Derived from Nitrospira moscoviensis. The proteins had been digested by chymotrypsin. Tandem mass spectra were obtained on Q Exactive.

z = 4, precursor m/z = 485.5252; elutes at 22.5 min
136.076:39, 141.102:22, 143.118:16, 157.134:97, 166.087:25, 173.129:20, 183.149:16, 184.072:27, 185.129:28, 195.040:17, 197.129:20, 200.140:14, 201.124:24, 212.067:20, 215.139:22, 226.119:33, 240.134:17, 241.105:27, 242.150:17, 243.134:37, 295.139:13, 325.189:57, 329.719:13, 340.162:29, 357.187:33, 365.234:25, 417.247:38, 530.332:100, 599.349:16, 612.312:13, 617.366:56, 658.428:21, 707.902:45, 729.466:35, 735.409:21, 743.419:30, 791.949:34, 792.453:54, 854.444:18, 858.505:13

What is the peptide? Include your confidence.
KNNPATARDIEAKLREL
Certainty: very high, 99%

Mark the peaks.
417.247 -> y3, 530.332 -> y4, 658.428 -> y5, 329.719 -> y5^2, 729.466 -> y6, 365.234 -> y6^2, 858.505 -> y7, 707.902 -> y12^2, 743.419 -> y13^2, 791.949 -> y14^2, 357.187 -> b3, 243.134 -> y2-H2O, 226.119 -> b2-NH3, 340.162 -> b3-NH3, 200.140 -> int AK, 612.312 -> int PATARD, 792.453 -> y14^2 M+1